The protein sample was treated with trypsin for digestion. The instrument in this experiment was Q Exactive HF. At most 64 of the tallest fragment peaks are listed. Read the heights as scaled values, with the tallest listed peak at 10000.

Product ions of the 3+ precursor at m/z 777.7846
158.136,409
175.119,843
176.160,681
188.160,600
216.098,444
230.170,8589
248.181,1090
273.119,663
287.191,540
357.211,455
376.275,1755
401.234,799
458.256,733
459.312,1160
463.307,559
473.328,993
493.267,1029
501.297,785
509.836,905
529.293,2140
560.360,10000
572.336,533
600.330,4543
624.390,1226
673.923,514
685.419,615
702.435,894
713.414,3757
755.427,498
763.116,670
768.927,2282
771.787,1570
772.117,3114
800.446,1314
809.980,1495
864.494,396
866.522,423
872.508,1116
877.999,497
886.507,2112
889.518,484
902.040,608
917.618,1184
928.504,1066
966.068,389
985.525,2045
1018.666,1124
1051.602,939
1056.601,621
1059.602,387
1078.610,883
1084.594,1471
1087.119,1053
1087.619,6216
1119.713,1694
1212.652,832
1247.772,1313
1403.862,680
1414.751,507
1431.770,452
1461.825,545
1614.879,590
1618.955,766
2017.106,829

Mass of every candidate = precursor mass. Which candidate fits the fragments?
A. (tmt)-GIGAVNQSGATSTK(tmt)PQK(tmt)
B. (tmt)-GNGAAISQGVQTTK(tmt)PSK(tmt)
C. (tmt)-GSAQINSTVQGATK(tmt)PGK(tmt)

(B)

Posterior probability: 0.99
Peak annotations:
216.098: int SQ
230.170: intact tag
273.119: int SQG
287.191: b1
376.275: y1
401.234: b2
458.256: b3
459.312: y4++
463.307: y2
501.297: a4
509.836: y5++
529.293: b4
560.360: y3
572.336: a5
600.330: b5
624.390: y7++
673.923: y8++
685.419: a6
702.435: y9++
713.414: b6
771.787: precursor-H2O+++
772.117: precursor-NH3+++
800.446: b7
809.980: y11++
866.522: y12++
877.999: b14-NH3++
886.507: b14++
902.040: y13++
917.618: y4
928.504: b8
966.068: y15++
985.525: b9
1018.666: y5
1056.601: a10
1084.594: b10
1119.713: y6
1212.652: b11
1247.772: y7
1403.862: y9
1414.751: b13
1618.955: y11